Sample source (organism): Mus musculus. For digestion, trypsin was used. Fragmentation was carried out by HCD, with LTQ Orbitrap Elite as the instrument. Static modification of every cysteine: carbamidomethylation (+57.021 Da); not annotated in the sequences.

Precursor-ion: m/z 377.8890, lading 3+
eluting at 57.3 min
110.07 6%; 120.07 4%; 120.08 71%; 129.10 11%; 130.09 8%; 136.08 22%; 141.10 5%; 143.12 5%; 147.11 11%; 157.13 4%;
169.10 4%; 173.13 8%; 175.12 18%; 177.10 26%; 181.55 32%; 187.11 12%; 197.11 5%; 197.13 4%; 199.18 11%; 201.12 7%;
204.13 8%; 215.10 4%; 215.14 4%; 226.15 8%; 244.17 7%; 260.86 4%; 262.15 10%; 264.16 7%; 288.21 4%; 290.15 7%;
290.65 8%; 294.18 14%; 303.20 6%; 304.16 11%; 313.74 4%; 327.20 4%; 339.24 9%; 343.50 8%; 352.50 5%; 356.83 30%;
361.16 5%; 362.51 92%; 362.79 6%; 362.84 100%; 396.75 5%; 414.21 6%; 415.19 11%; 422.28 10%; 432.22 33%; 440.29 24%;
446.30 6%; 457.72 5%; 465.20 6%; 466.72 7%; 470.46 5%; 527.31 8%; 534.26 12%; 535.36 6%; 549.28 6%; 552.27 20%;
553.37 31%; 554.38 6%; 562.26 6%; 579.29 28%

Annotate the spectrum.
y1 +R	175.12
y2 +E	304.16
y3 +Q	432.22
y4 +F	579.29
y4^2	290.15
b2 +KP	226.15
b3 +I	339.24
b4 +T	440.29
b5 +I	553.37
y3-H2O	414.21
y3-NH3	415.19
y4-NH3	562.26
b4-H2O	422.28
b5-H2O	535.36
immonium F	120.08

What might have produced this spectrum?
1) KPITIFQER: 0.99

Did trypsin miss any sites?
No missed sites.